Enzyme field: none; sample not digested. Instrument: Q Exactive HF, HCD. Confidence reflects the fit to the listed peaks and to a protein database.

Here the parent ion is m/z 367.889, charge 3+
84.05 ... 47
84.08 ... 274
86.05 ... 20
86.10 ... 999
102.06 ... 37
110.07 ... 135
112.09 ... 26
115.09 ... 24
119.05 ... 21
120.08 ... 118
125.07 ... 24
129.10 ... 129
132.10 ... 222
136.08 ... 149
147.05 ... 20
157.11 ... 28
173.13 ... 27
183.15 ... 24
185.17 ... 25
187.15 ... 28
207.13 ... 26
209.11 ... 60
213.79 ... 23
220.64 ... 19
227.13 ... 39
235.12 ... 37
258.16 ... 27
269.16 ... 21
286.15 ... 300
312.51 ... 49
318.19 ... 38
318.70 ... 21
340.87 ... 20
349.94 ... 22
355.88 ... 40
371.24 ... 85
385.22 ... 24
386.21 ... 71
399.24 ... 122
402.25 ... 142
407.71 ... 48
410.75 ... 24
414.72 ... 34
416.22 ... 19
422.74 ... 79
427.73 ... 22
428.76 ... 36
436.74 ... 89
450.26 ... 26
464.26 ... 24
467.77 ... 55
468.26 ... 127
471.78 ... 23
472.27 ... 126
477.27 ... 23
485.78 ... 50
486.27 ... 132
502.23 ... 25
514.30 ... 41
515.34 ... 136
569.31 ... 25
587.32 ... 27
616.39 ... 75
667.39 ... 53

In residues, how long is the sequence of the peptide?
Its length is 9 residues.

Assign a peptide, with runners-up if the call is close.
#1 RELSTLRNL [confident]

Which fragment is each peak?
immonium E-H2O	84.05
immonium L/I	86.10
immonium E	102.06
immonium R-NH3	112.09
y1	132.10
a2	258.16
b2	286.15
a3	371.24
y3-NH3	385.22
b3	399.24
y3	402.25
b7++	428.76
b4-H2O	468.26
b8-NH3++	477.27
b8++	485.78
b4	486.27
y4	515.34
b5-H2O	569.31
b5	587.32
y5	616.39

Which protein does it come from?
CCAAT/enhancer-binding protein beta (CEBPB, P17676), residues 322 to 330.

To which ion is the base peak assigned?
m/z 86.10 is identified as immonium L/I, representing the immonium ion of leucine or isoleucine.

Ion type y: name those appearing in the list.
y1, y3, y4 and y5.